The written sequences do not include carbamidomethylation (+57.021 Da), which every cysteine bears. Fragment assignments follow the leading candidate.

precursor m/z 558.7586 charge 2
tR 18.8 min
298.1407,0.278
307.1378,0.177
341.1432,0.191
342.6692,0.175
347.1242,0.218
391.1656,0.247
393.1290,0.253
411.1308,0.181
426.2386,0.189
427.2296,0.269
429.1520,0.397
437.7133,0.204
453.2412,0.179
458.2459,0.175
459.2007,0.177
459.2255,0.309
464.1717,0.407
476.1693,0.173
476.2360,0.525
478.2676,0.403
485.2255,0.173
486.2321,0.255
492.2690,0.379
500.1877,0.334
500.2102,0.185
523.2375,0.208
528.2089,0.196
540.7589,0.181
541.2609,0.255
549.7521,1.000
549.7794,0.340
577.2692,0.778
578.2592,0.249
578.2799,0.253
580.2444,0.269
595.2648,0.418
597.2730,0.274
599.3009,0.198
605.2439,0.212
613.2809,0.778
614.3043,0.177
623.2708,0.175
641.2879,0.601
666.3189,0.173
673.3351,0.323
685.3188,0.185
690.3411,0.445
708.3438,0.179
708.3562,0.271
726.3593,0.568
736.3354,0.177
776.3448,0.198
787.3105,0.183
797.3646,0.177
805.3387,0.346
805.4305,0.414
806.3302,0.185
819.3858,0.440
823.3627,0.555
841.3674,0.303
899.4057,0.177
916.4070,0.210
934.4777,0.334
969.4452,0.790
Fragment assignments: [(298.1407, "y5-H2O++"), (307.1378, "y5++"), (391.1656, "b3+"), (429.1520, "y3+"), (485.2255, "y8++"), (486.2321, "b4-H2O+"), (500.1877, "y4+"), (549.7521, "precursor-H2O++"), (595.2648, "y5-H2O+"), (613.2809, "y5+"), (708.3562, "y6-H2O+"), (726.3593, "y6+"), (823.3627, "b7-H2O+"), (841.3674, "b7+"), (969.4452, "y8+")]
Leading candidate: FDQLLAEEK with an aluminium ion in place of three protons (+23.958 Da) (unlocalised)
ID confidence: very likely, 90%
Could also be: none close
Observed mass: 1115.503 Da

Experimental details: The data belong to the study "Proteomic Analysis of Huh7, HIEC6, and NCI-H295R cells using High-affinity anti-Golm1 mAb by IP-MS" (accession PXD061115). In terms of species, the sample is from Homo sapiens. Experimental condition: strain: NCI-H295R; treatment: control IgG pull-down; extract: immunoprecipitation. Proteins were subjected to digestion with trypsin. MS/MS acquired on Bruker Daltonics timsTOF series.